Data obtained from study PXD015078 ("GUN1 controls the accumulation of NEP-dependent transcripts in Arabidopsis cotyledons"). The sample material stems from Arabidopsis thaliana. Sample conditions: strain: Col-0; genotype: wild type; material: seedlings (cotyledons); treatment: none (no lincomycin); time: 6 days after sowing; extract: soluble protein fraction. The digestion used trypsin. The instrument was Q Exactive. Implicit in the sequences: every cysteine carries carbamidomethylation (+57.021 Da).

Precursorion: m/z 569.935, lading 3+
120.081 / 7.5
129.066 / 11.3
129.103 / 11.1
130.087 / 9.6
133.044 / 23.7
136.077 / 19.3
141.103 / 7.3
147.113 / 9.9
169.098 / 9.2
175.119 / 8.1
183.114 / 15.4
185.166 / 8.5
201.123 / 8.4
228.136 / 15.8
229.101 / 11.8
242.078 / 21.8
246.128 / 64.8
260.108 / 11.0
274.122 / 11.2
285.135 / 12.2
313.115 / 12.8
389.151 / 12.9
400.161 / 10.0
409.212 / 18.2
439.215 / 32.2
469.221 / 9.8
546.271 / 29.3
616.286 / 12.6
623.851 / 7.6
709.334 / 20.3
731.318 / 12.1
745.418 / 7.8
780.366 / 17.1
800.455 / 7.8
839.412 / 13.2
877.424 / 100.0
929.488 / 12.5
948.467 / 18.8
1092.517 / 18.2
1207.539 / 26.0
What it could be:
  GAVCLDGSAPAYHFDK - almost certain, 99%
Molecular formula: C75H110N20O24S
Calculated mass: 1706.7723 Da
Share of listed intensity explained: 81%
Bonds covered: 11 of 15
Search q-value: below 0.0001
Measured neutral mass: 1706.783 Da
Residues whose order the peaks leave open: G1-A2, C4-L5, G7-S8, F14-D15
Peak assignments:
147.11  y1
409.21  y3
546.27  y4
709.33  y5
780.37  y6
877.42  y7
439.22  y7++
948.47  y8
1092.52  y10
1207.54  y11
129.07  b2
228.14  b3
616.29  b6
129.10  y1-H2O
130.09  y1-NH3
141.10  AP-CO internal
169.10  AP internal
246.13  CL-CO internal
260.11  VC internal
274.12  CL internal
285.14  HF internal
389.15  CLD internal
400.16  HFD internal
469.22  PAYH internal
731.32  PAYHFD internal
120.08  immonium F
133.04  immonium C(cam)
136.08  immonium Y